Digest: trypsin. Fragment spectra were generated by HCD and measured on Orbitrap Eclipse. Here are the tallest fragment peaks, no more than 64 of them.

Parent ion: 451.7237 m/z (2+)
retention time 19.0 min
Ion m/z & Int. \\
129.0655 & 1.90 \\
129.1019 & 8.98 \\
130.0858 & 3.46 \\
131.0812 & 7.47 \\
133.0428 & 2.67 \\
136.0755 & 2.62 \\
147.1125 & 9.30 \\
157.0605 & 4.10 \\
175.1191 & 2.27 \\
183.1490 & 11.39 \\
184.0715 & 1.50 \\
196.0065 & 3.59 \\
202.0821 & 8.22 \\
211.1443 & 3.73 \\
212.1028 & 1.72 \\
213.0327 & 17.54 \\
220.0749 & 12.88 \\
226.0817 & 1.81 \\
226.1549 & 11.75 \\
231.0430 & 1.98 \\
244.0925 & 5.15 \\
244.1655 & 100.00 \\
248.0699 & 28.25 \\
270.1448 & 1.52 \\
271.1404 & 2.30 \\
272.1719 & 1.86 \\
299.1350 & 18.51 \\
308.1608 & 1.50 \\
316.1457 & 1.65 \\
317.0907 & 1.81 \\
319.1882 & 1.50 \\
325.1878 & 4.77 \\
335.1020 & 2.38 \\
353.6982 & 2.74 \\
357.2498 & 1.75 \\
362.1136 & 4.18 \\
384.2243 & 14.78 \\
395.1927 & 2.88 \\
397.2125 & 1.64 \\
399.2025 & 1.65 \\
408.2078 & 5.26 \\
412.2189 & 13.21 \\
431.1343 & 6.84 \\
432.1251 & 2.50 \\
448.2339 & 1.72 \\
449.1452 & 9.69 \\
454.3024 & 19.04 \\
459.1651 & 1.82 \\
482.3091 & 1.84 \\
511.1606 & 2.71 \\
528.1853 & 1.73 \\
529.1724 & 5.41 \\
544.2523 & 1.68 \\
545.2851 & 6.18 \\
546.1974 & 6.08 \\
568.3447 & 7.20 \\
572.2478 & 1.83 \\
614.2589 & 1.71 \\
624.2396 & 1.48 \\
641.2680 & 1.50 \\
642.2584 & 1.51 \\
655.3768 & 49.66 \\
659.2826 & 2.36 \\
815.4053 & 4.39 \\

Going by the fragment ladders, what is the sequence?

The precursor is at m/z 451.7237, its charge is 2+, and its neutral mass is 901.433 Da.

y-ion ladder, read starting at the C-terminus, from H2O plus a proton (19.018):
y1 147.1125: +128.0947 = K
y2 244.1655: +97.0530 = P
y3 357.2498: +113.0843 = L/I
y4 454.3024: +97.0526 = P
y5 568.3447: +114.0423 = N
y6 655.3768: +87.0321 = S
y7 815.4053: +160.0285 = C(+57.02)
From the end of the y ladder to the whole peptide (MH+): 87.03 = S

From the N-terminus, the b series, with one proton (1.007) as its origin:
b2 248.0699: +247.0626 = a gap that could be C(+57.02) + S
b3 335.1020: +87.0321 = S
b4 449.1452: +114.0432 = N
b5 546.1974: +97.0522 = P
b6 659.2826: +113.0852 = L/I
Interval from the last b ion to the full peptide (MH+ less H2O): 225.15 = a gap that could be K + P

SC(+57.02)SNPIPK is the matched peptide, and its calculated mass is 901.433 Da. These steps cannot tell L from I.

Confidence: very high
Explained peaks:
ion	m/z
y1	147.1125
y2	244.1655
y3	357.2498
y4	454.3024
y5	568.3447
y6	655.3768
y7	815.4053
y7²⁺	408.2078
b2	248.0699
b3	335.1020
b4	449.1452
b5	546.1974
b6	659.2826
y1-H2O	129.1019
y1-NH3	130.0858
y2-H2O	226.1549
y6-H2O²⁺	319.1882
y7-H2O²⁺	399.2025
b3-H2O	317.0907
b4-H2O	431.1343
b5-H2O	528.1853
b5-NH3	529.1724
b6-H2O	641.2680
b6-NH3	642.2584
a2	220.0749
internal PI-CO	183.1490
internal SN-H2O	184.0715
internal SN	202.0821
internal PI	211.1443
internal NP	212.1028
internal SNP	299.1350
internal NPI	325.1878
internal C(+57.02)SN	362.1136
internal SNPI	412.2189
internal C(+57.02)SNP	459.1651
immonium C(cam)	133.0428